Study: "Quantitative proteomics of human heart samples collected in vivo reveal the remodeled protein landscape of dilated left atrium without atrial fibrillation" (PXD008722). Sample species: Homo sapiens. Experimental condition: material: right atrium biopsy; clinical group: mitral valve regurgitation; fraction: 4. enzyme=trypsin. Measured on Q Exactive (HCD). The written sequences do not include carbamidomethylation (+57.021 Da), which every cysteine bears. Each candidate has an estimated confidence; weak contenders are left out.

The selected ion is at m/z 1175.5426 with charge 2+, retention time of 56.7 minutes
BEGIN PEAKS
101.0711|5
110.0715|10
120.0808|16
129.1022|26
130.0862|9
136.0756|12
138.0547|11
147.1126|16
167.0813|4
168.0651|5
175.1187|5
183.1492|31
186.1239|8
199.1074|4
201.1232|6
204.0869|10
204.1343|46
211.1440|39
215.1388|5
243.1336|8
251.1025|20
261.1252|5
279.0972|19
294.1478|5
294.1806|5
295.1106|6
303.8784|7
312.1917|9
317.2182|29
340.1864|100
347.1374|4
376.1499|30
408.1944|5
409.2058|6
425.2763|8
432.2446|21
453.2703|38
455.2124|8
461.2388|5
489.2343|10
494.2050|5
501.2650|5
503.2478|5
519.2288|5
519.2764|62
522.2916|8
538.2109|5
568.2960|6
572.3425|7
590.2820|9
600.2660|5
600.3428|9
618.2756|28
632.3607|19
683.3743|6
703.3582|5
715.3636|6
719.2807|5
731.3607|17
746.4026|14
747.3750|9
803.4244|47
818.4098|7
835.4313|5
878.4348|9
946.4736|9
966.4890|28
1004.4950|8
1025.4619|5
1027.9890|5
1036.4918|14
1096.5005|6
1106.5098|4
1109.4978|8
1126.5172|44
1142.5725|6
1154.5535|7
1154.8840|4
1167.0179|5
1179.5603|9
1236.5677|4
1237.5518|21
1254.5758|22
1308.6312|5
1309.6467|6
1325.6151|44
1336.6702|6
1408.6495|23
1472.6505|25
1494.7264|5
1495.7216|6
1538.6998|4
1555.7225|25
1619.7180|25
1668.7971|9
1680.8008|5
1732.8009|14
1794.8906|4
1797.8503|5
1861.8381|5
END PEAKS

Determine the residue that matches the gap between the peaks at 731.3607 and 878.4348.
The distance between the peaks is 147.0741, which fits the residue mass of phenylalanine (F), 147.0684.

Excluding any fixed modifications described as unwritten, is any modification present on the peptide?
Yes. Reportable: oxidation on M8.

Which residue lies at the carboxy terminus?
Lysine, symbol K.

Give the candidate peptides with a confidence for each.
1. DYPLELFM(ox)AQCYGNISDLGK 99%

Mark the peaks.
101.0711 (imm. Q), 120.0808 (imm. F), 129.1022 (y1-H2O), 130.0862 (y1-NH3), 136.0756 (imm. Y), 147.1126 (y1), 183.1492 (internal PL-CO), 186.1239 (y2-H2O), 201.1232 (internal IS), 204.1343 (y2), 211.1440 (internal PL), 215.1388 (internal LE-CO), 243.1336 (internal LE), 251.1025 (a2), 261.1252 (internal YP), 279.0972 (b2), 295.1106 (internal FM(ox)), 317.2182 (y3), 340.1864 (internal PLE), 347.1374 (internal M(ox)AQ), 376.1499 (b3), 408.1944 (internal LFM(ox)), 432.2446 (y4), 453.2703 (internal PLEL), 461.2388 (a4), 489.2343 (b4), 494.2050 (internal FM(ox)AQ), 501.2650 (y5-H2O), 503.2478 (internal YPLE), 519.2764 (y5), 590.2820 (a5), 600.2660 (b5-H2O), 600.3428 (internal PLELF), 618.2756 (b5), 632.3607 (y6), 731.3607 (b6), 746.4026 (y7), 747.3750 (internal PLELFM(ox)), 803.4244 (y8), 878.4348 (b7), 966.4890 (y9), 1004.4950 (y18-CH4SO(2+)), 1025.4619 (b8), 1027.9890 (y18-NH3(2+)), 1036.4918 (y18(2+)), 1096.5005 (b9), 1109.4978 (y10-NH3), 1126.5172 (y10), 1167.0179 (p-NH3(2+)), 1236.5677 (y11-H2O), 1237.5518 (y11-NH3), 1254.5758 (y11), 1325.6151 (y12), 1408.6495 (y13-CH4SO), 1472.6505 (y13), 1555.7225 (y14-CH4SO), 1619.7180 (y14), 1668.7971 (y15-CH4SO), 1732.8009 (y15), 1797.8503 (y16-CH4SO), 1861.8381 (y16)

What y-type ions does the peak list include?
y1, y2, y3, y4, y5, y6, y7, y8, y9, y10, y11, y12, y13, y14, y15, y16 and y18.